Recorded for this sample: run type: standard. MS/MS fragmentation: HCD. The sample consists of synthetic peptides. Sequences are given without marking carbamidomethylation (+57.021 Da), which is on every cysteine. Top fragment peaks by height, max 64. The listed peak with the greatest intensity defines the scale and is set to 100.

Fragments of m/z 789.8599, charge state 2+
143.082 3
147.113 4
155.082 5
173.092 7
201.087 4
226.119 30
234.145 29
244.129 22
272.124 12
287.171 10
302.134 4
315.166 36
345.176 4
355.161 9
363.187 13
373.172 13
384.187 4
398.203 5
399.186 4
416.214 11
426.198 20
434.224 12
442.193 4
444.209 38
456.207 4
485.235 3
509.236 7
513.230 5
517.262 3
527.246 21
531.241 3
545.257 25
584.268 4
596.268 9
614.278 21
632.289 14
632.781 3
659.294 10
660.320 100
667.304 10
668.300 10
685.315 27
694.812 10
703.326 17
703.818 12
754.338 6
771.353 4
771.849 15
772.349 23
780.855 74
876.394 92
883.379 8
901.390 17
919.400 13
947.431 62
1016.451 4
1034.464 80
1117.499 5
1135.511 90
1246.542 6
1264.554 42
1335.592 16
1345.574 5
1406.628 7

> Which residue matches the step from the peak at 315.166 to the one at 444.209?
Measured gap 129.043 versus residue mass 129.043: a match to glutamate (E).

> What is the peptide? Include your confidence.
1. ATAAETSASEPEAESK	99%

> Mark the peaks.
660.320 is y6; 876.394 is y8; 1135.511 is y11; 1034.464 is y10; 780.855 is precursor-H2O^2; 947.431 is y9; 1264.554 is y12; 444.209 is b5; 315.166 is b4; 226.119 is b3-H2O; 234.145 is y2; 685.315 is b8-H2O; 545.257 is b6; 772.349 is b9-H2O; 244.129 is b3; 527.246 is b6-H2O; 614.278 is b7-H2O; 426.198 is b5-H2O; 703.326 is b8; 901.390 is b10-H2O; 1335.592 is y13; 632.289 is b7; 363.187 is y3; 373.172 is TAAE internal; 919.400 is b10; 703.818 is y14^2; 272.124 is AAE internal; 434.224 is y4; 416.214 is y4-H2O; 694.812 is y14-H2O^2; 659.294 is y13-H2O^2; 287.171 is a4; 668.300 is y13^2; 173.092 is b2; 1406.628 is y14; 754.338 is y15^2; 1246.542 is y12-H2O; 155.082 is b2-H2O; 1345.574 is b14; 1117.499 is y11-H2O; 345.176 is y3-H2O; 201.087 is AE internal; 771.353 is y7-H2O; 1016.451 is b11; 147.113 is y1; 302.134 is AET internal; 517.262 is a6; 632.781 is y12^2; 143.082 is AA internal

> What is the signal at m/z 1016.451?
At m/z 1016.451 the ion is b11, which denotes the first 11 residues (ATAAETSASEP), charge 1+.

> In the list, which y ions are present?
y1, y2, y3, y4, y6, y8, y9, y10, y11, y12, y13, y14 and y15.

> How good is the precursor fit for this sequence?
Calc. m/z 789.8601, error -0.3 ppm.